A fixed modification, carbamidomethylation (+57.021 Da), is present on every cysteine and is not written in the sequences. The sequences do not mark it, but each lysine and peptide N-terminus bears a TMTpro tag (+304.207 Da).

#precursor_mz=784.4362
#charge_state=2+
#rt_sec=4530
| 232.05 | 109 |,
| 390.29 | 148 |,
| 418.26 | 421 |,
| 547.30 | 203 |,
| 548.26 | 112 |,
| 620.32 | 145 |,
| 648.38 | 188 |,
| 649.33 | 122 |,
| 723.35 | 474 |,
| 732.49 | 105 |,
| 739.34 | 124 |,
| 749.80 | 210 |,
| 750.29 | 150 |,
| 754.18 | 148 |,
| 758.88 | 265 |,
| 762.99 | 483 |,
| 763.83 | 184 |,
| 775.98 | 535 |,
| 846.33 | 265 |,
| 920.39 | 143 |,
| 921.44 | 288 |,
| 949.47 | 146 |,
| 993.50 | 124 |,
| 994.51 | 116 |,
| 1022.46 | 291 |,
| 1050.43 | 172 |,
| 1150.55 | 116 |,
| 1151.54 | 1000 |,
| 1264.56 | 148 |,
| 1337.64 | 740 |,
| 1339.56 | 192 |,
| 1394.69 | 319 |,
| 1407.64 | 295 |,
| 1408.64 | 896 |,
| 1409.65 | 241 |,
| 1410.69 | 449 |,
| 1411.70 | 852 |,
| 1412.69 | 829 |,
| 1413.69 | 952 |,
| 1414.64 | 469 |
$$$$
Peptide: LETPFTTVAER
Est. probability: 0.90
Chemical formula: C64[13C]7H115N15[15N]2O22
Mass error: +0.0 ppm
Explained intensity: 12%
Bond coverage: 5 of 10
Source protein: Lauroyl (KY5_1310c, A0A291Q493)
Protein positions: 135-145
Measured neutral mass: 1566.858 Da
Matched peaks: 920.39 = y8, 1150.55 = y10, 418.26 = b1, 547.30 = b2, 648.38 = b3, 993.50 = b6, 1264.56 = b9, 390.29 = a1, 620.32 = a3

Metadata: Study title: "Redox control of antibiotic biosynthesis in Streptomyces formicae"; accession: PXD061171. Species of origin: Streptomyces formicae. Sample conditions: material: whole-cell biomass; medium: SFM agar; time: 5 days growth. Protease used: trypsin. Recorded with CID fragmentation (instrument: Orbitrap Eclipse). MS2 resolution: low (0.5 m/z tolerance).